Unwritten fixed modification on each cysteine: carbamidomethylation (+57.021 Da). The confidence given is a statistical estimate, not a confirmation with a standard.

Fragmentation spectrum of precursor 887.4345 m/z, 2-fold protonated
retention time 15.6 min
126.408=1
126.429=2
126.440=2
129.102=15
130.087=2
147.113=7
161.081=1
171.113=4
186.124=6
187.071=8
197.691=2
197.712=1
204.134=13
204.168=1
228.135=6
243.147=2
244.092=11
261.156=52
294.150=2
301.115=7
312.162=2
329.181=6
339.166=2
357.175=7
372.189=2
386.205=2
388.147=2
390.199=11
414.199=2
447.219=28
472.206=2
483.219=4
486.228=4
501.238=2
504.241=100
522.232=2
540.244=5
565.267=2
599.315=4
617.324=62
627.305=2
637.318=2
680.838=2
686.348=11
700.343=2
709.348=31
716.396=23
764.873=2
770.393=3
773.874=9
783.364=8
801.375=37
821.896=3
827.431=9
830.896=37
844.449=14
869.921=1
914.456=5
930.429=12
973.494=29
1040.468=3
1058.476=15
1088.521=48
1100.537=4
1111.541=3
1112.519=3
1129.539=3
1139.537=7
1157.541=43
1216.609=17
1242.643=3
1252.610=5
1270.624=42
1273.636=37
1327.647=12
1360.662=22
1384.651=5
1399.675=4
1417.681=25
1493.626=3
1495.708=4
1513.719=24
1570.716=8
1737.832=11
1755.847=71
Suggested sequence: LGGEGSGKDEQVLGGEGGK [99%]
Organism: Sordaria macrospora; Order not shown by the fragments: none
Peak assignments:
y1-18 129.102
y1-17 130.087
y1 147.113
b2 171.113
y2-18 186.124
int GE 187.071
y2 204.134
b3 228.135
y3-18 243.147
int GGE 244.092
y3 261.156
int GGEG 301.115
a4 329.181
b4-18 339.166
b4 357.175
y4-18 372.189
a5 386.205
y4 390.199
b5 414.199
y5 447.219
int DEQV 472.206
b6-18 483.219
y6-18 486.228
b6 501.238
y6 504.241
b7-18 540.244
y7-18 599.315
y7 617.324
b13-17(2+) 627.305
y13(2+) 637.318
y14(2+) 680.838
b8 686.348
y15-18(2+) 700.343
y15(2+) 709.348
y8 716.396
y16-18(2+) 764.873
y16(2+) 773.874
b9-18 783.364
b9 801.375
y18-18(2+) 821.896
y9-17 827.431
y18(2+) 830.896
y9 844.449
b10 930.429
y10 973.494
b11-18 1040.468
b11 1058.476
y11 1088.521
b12-18 1139.537
b12 1157.541
y12 1216.609
b13-18 1252.610
b13 1270.624
y13 1273.636
b14 1327.647
y14 1360.662
b15 1384.651
y15-18 1399.675
y15 1417.681
b16-18 1495.708
b16 1513.719
b17 1570.716

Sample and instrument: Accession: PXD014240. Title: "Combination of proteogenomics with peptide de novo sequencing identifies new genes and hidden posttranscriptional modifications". The material is from Sordaria macrospora. Sample details: strain: R19027 (wild type); genotype: wild type; genome: PRJNA391581; material: mycelium; time: 7 days; medium: BMM liquid medium; method: trypsin digestion, pH 8. Enzymatic digestion was performed using trypsin.